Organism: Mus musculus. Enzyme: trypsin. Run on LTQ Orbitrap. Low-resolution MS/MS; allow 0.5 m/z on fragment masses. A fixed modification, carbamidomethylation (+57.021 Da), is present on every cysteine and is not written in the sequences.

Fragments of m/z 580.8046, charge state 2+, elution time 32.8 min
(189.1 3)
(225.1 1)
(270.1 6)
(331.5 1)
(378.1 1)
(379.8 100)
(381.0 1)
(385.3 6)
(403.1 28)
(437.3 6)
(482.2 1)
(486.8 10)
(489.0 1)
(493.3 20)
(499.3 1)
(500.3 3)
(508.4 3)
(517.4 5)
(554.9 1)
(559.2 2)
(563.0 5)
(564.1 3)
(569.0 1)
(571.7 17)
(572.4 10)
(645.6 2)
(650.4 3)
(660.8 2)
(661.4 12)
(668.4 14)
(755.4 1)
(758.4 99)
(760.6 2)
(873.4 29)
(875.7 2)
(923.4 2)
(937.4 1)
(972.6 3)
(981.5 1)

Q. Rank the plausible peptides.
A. STVDPPAPSAGR(+6.02) (confident)

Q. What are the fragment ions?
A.
y8^2: 379.8
y8: 758.4
y9: 873.4
b4: 403.1
y5: 493.3
prec-H2O^2: 571.7
b7: 668.4
y7: 661.4
y10^2: 486.8
y9^2: 437.3
b4-H2O: 385.3
b3-H2O: 270.1
b5: 500.3
b2: 189.1
y10: 972.6
b7-H2O: 650.4

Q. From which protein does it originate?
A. T-complex protein 1 subunit eta (Cct7, P80313), residues 525 to 536.

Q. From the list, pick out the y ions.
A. y5, y7, y8, y9 and y10.

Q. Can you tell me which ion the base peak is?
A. The ion y8^2 accounts for m/z 379.8: the last 8 residues (PPAPSAGR), charge 2+.

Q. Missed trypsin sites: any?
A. Count: 0.